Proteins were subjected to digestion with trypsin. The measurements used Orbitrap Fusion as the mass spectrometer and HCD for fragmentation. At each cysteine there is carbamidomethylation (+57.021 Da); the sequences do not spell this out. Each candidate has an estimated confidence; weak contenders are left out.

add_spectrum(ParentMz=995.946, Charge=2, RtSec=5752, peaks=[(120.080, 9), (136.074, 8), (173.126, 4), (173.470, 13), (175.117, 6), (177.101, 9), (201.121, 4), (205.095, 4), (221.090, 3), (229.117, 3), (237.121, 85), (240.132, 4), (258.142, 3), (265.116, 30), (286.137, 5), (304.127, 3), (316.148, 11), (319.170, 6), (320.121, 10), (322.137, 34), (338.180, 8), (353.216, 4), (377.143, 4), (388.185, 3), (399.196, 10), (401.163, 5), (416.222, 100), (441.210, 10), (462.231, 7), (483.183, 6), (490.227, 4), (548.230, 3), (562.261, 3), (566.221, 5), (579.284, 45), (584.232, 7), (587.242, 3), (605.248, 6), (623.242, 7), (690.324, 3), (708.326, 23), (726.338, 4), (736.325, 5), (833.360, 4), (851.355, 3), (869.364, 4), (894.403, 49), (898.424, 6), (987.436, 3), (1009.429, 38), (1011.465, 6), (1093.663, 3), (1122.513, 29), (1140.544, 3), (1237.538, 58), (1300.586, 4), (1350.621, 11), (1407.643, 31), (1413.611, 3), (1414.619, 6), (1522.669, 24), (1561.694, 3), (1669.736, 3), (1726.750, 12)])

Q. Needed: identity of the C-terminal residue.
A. R = arginine.

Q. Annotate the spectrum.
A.
175.117,y1
319.170,y3
416.222,y4
579.284,y5
708.326,y6
894.403,y7
1009.429,y8
1122.513,y9
1237.538,y10
1350.621,y11
1407.643,y12
1522.669,y13
1669.736,y14
1726.750,y15
265.116,b2
322.137,b3
584.232,b5
869.364,b8
399.196,y4-NH3
562.261,y5-NH3
304.127,b3-H2O
566.221,b5-H2O
623.242,b6-H2O
736.325,b7-H2O
851.355,b8-H2O
237.121,a2
177.101,GF-CO internal
201.121,LD-CO internal
205.095,GF internal
221.090,YG internal
229.117,LD internal
286.137,DGL internal
320.121,GFD internal
377.143,GFDG internal
401.163,DGLD internal
483.183,YGFD internal
120.080,imm F
136.074,imm Y

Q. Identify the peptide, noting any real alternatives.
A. TYGFDGLDLDWEYPGSR - 99%